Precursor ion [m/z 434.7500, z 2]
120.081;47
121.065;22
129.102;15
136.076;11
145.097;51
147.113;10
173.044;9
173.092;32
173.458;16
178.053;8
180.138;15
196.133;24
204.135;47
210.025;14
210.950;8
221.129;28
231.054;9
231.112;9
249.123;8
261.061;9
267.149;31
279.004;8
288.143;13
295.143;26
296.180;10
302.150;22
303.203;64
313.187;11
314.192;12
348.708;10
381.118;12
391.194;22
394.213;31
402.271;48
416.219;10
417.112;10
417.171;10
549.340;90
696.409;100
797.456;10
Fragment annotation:
120.081 → imm(F)
129.102 → y1-H2O
145.097 → a2
147.113 → y1
173.092 → b2
204.135 → y2
221.129 → TF-CO internal
231.112 → TF-H2O internal
249.123 → TF internal
267.149 → FF-CO internal
295.143 → FF internal
302.150 → b3-H2O
303.203 → y3
348.708 → y6++
394.213 → FFV internal
402.271 → y4
549.340 → y5
696.409 → y6
797.456 → y7
Top hit: ATFFVVGK
Confidence: very strong, 99%
PTMs: none
Chemical formula: C43H65N9O10
Theoretical neutral mass: 867.4854 Da
Mass error: +0.0 ppm
Intensity explained: 72%
Bond coverage: 7 of 7
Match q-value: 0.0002
Source protein: Glycosyl transferase (cbdbA1071, A0A916NVG4)
Organism: Dehalococcoides mccartyi
Precursor neutral mass: 867.485 Da
Residues whose order the peaks leave open: none

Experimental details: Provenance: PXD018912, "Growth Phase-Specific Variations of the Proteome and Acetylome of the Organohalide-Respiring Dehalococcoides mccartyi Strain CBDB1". Derived from Dehalococcoides mccartyi CBDB1. Urea lysis with freeze/thaw and sonication, DTT/IAA, trypsin digestion, C18 desalting; acetyl-lysine peptides enriched with PTMScan antibody beads; nanoLC C18 100 min gradient, Orbitrap Fusion or Q Exactive HF, HCD data-dependent acquisition. Sample details: strain: CBDB1; material: cells; medium: carbonate-buffered synthetic medium with acetate, hydrogen and 1,2,3-trichlorobenzene. Protein digestion was performed with trypsin.